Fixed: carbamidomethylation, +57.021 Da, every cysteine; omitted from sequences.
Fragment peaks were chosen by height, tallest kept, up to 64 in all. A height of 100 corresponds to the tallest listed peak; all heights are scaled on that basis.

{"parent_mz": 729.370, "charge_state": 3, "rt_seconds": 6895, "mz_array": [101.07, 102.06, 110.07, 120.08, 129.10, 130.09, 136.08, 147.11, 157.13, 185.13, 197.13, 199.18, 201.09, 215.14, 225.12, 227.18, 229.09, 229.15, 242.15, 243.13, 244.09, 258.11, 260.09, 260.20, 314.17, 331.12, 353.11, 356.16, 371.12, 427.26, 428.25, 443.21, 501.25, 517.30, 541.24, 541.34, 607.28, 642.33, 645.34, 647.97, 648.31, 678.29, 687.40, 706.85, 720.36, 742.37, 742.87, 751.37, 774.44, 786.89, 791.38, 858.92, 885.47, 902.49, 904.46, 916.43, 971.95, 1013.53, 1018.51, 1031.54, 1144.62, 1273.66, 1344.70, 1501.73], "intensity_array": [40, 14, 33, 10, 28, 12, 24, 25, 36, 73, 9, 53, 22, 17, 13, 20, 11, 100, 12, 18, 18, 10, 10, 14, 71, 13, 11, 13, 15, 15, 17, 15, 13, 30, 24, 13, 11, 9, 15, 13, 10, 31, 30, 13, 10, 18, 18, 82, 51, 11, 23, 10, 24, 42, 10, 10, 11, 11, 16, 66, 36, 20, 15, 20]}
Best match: LLQDSGAPDGTLNIIHGQHEA
Confidence: very likely, 90%
Next best: none close
Formula: C93H148N28O33
Monoisotopic mass: 2185.0764 Da
Explained intensity: 34%
Backbone bonds with an ion: 12 of 20
Protein: Methylmalonate-semialdehyde/malonate-semialdehyde dehydrogenase [acylating], mitochondrial (ALDH6A1, Q02252)
Location: 224-244
Species: Homo sapiens
What each peak is:
m/z 101.07: immonium Q
m/z 102.06: immonium E
m/z 110.07: immonium H
m/z 199.18: a2
m/z 201.09: y2-H2O
m/z 227.18: b2
m/z 260.09: internal-DSG
m/z 331.12: internal-QDS
m/z 356.16: y3
m/z 541.24: y5
m/z 645.34: y12++
m/z 678.29: y6
m/z 742.37: y14-H2O++
m/z 742.87: y14-H2O++ 13C
m/z 751.37: y14++
m/z 786.89: y15++
m/z 791.38: y7
m/z 858.92: y17++
m/z 904.46: y8
m/z 916.43: y18++
m/z 971.95: y19-NH3++
m/z 1018.51: y9
m/z 1501.73: y14

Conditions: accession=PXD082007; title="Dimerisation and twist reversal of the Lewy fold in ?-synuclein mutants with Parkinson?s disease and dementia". Material from Homo sapiens was analysed. enzyme=trypsin. Fragmented using HCD.